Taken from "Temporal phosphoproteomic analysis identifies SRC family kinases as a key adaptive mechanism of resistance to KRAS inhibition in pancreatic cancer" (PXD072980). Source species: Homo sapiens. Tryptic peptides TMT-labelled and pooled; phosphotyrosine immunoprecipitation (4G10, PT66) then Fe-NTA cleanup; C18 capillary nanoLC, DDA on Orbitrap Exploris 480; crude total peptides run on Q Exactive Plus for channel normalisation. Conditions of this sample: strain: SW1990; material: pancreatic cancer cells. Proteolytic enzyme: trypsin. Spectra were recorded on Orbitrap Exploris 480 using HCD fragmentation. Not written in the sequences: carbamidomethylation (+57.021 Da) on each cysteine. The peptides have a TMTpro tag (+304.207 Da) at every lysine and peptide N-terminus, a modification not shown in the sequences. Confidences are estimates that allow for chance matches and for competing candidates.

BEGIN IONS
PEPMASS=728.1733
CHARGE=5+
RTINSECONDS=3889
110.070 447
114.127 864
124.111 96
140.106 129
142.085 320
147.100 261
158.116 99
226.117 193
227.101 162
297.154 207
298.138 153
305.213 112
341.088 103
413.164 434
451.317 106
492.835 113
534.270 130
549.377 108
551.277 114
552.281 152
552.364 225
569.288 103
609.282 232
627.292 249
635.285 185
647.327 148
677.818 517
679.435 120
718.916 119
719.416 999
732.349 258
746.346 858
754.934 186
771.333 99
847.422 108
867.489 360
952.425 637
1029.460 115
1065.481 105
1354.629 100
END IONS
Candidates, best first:
* YCRPESQEHPEADPGAAPY(ph)LKTK 90%
Modified residues: phosphorylation on Y19; Molecular formula: C139[13C]21H250N35[15N]6O50PS; Calculated monoisotopic mass: 3635.8265 Da; Precursor error: +1.0 ppm; Cleavages seen: 10 of 22; Protein's organism: Homo sapiens; Neutral mass: 3635.830 Da; Order not shown by the fragments: Y1-E8, P10-D13, P14-G15, P18-Y19
Assignments:
719.416	y6++
746.346	b9++
952.425	b13++
677.818	b8++
110.070	imm H
413.164	int. PEAD
867.489	y10++
552.364	y2
297.154	int. PGAA
226.117	int. PGA
754.934	y7++
635.285	b13+++
227.101	int. PE
298.138	int. PEA
1029.460	b15++
492.835	y3++
305.213	tag ion
549.377	y4++
451.317	y1
341.088	int. PY(ph)
1354.629	b8